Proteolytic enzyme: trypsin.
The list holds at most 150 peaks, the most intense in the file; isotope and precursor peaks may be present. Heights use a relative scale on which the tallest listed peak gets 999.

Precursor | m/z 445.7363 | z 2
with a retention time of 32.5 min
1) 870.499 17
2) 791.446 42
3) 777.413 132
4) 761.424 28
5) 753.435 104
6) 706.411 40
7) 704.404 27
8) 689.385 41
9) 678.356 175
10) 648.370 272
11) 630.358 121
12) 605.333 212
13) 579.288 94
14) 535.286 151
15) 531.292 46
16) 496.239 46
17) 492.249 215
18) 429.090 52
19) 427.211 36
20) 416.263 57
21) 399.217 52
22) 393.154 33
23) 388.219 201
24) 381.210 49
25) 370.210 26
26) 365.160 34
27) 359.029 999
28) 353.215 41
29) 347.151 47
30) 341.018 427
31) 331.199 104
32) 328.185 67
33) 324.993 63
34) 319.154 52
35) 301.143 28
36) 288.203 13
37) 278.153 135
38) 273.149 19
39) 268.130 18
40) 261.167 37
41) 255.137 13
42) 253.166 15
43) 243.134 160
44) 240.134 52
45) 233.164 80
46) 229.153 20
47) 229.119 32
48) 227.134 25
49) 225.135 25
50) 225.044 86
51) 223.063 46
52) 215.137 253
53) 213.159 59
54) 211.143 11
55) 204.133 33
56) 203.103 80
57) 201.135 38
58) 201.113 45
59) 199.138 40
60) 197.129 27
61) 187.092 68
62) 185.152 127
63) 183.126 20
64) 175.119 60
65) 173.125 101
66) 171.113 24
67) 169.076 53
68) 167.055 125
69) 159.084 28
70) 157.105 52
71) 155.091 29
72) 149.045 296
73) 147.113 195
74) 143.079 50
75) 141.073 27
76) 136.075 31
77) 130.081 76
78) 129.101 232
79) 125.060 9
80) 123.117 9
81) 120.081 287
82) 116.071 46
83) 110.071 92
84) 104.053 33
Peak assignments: 147.113 y(1) +K, 278.153 y(2) +M, 492.249 y(4) +DV, 605.333 y(5) +L, 704.404 y(6) +V, 761.424 y(7) +G, 129.101 y(1)-H2O, 268.130 b(3)-H2O, 496.239 b(5)-H2O, 104.053 imm M
Candidate peptides:
  EGVLDVMK, probability 90%
PTMs: none | Precursor error: +0.2 ppm | Bond coverage: 6 of 7 | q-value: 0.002 | Precursor neutral mass: 889.458 Da